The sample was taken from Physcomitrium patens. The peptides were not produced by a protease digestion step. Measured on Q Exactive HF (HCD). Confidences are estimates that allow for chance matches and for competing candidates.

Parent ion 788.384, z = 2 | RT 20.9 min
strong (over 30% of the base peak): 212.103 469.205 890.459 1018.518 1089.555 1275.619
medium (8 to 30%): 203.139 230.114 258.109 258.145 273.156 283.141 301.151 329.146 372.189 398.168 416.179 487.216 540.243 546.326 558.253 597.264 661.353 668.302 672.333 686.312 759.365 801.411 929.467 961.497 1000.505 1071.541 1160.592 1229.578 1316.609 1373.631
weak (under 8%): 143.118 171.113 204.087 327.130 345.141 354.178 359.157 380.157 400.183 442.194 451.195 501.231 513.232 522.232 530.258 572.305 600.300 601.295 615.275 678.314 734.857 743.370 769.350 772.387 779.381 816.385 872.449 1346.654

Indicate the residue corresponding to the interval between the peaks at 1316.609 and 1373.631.
Measured gap 57.022 versus residue mass 57.021: a match to glycine (G).

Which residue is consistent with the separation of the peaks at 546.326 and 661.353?
The two peaks differ by 115.027; this matches aspartate (D), residue mass 115.027.

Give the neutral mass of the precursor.
The value is 1574.753 Da, the product of (m/z − 1.00728) and 2.

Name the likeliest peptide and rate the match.
GTAADAAGATQDKASGLA (prob. 99%)

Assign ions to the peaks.
143.118 (GL-CO internal), 171.113 (GL internal), 203.139 (y2), 212.103 (b3-H2O), 230.114 (b3), 258.109 (AAD internal), 258.145 (SGL internal), 273.156 (a4), 283.141 (b4-H2O), 301.151 (b4), 327.130 (TQD-H2O internal), 329.146 (AADA internal), 345.141 (TQD internal), 359.157 (TAAD internal), 372.189 (QDK internal), 398.168 (b5-H2O), 416.179 (b5), 469.205 (b6-H2O), 487.216 (b6), 530.258 (a7), 540.243 (b7-H2O), 546.326 (y6), 558.253 (b7), 597.264 (b8-H2O), 615.275 (b8), 661.353 (y7), 668.302 (b9-H2O), 678.314 (b16-H2O++), 686.312 (b9), 734.857 (b17-H2O++), 769.350 (b10-H2O), 772.387 (y8-NH3), 779.381 (p-H2O++), 872.449 (y9-H2O), 890.459 (y9), 961.497 (y10), 1000.505 (y11-H2O), 1018.518 (y11), 1071.541 (y12-H2O), 1089.555 (y12), 1160.592 (y13), 1229.578 (b14), 1275.619 (y14), 1316.609 (b15), 1346.654 (y15), 1373.631 (b16)